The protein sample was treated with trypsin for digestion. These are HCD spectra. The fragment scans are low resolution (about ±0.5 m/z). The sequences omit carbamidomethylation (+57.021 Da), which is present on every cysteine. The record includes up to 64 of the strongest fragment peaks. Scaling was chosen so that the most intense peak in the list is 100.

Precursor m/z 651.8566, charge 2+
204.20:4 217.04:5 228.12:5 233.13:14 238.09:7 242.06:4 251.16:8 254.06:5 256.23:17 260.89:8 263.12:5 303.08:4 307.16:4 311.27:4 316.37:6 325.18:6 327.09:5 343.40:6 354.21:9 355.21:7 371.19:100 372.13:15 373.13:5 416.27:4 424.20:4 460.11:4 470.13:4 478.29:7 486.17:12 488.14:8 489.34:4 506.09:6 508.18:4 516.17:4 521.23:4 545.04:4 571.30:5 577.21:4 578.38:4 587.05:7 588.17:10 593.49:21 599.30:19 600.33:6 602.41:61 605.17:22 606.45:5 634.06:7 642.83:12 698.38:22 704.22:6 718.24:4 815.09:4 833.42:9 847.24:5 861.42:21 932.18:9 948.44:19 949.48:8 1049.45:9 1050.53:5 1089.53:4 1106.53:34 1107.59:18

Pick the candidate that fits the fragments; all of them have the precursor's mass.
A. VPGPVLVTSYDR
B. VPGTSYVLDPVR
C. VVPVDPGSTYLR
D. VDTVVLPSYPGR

VPGTSYVLDPVR, candidate B. Matched b and y fragment ions: 4 for A, 14 for B, 1 for C and 3 for D.

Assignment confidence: 99%
Annotation:
b3	254.06
a4	327.09
y3-NH3	354.21
y3	371.19
y3 13C	372.13
b5-H2O	424.20
y4	486.17
a6	577.21
y11-H2O++	593.49
y5	599.30
y5 13C	600.33
y11++	602.41
b6	605.17
precursor-H2O++	642.83
y6	698.38
b7	704.22
y7	861.42
y8	948.44
y8 13C	949.48
y9	1049.45
y9 13C	1050.53
y10-NH3	1089.53
y10	1106.53
y10 13C	1107.59